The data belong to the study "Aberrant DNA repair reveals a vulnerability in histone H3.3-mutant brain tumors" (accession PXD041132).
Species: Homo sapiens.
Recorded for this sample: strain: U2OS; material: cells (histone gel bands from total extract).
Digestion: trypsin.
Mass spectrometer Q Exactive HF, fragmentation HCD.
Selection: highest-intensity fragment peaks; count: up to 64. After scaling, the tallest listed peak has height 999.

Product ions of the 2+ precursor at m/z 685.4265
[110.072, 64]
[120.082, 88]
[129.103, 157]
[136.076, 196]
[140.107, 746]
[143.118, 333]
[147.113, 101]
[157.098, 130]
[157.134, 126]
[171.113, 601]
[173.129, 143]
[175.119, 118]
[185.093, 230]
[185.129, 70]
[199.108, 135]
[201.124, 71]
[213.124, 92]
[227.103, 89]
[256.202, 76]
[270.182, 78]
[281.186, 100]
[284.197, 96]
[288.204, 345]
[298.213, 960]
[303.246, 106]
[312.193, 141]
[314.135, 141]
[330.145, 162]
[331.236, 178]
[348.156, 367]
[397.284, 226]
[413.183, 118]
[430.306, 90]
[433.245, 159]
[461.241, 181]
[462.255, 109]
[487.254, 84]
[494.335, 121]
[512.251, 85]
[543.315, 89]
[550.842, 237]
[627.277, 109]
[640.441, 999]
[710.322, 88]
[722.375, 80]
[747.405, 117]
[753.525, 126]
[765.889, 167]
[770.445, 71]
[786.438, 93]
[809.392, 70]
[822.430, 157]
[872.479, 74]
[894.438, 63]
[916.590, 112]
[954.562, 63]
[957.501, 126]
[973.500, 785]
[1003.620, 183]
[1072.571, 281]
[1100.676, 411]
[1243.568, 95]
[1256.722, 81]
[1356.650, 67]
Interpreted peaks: 147.113 y1 +K | 331.236 y2 +K[Propionyl] | 430.306 y3 +V | 640.441 y5 +PL | 753.525 y6 +I | 916.590 y7 +Y | 1003.620 y8 +S | 1100.676 y9 +P | 550.842 y9^2 | 171.113 b2 +AV | 270.182 b3 +V | 129.103 y1-H2O | 143.118 a2 | 330.145 PSY-H2O internal | 348.156 PSY internal | 397.284 LVK[Propionyl] internal | 461.241 PSYI internal | 494.335 PLVK[Propionyl] internal | 136.076 immonium Y
Ranking: {"AVVPSYIPLVK[Propionyl]K": "probable, 90%"}
Mods: propionylation on K11 | Chemical formula: C67H112N14O16 | Precursor error: +0.3 ppm | Explained intensity: 40% | Cleavages seen: 9 of 11 | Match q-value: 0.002 | Source protein: Oxygen-dependent coproporphyrinogen-III oxidase, mitochondrial (CPOX, P36551) | Location: 360-371 | Organism: Homo sapiens